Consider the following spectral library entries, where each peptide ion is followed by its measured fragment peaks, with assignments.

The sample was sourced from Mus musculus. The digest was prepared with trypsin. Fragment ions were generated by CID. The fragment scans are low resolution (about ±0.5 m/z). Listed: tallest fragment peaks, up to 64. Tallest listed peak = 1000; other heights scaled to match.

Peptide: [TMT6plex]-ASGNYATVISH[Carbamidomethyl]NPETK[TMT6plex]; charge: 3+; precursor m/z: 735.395
282.04;19
308.96;17
376.06;25 "y1"
438.64;54
447.53;25
477.36;59
488.23;65
497.44;24
506.12;71 "y6++"
549.08;21
549.77;127 "y7++"
553.53;26
606.23;71
628.80;18
680.35;100
682.74;21
685.31;218 "b11-H2O++ or y4-H2O"
694.25;198 "b11++ or a5"
699.63;17
702.26;27
703.20;701 "y4"
704.22;153 "y4 iso1"
705.98;18
710.62;53
714.39;40
715.39;21
716.47;28
717.41;50
719.12;26
720.54;62
722.11;23 "b5"
723.64;94
726.56;24
728.35;27
729.44;286 "p-H2O+++"
730.39;19
742.62;38
751.34;1000 "b12++"
770.58;28
789.95;24
793.08;25 "b6"
799.78;24 "b13++"
817.20;282 "y5"
818.25;56 "y5 iso1"
864.45;46 "b14++"
876.33;54 "b7-H2O"
894.09;52
905.95;17
952.31;24 "y15++"
987.84;33
993.41;92 "b8"
1011.36;64 "y6"
1023.50;50
1024.34;50
1025.22;74
1025.89;20
1098.34;94 "y7"
1099.43;22 "y7 iso1"
1106.33;100 "b9"
1107.29;32 "b9 iso1"
1175.49;40
1193.38;101 "b10"
1194.22;52 "b10 iso1"
1211.54;16 "y8"
Match confidence: highly likely, 90%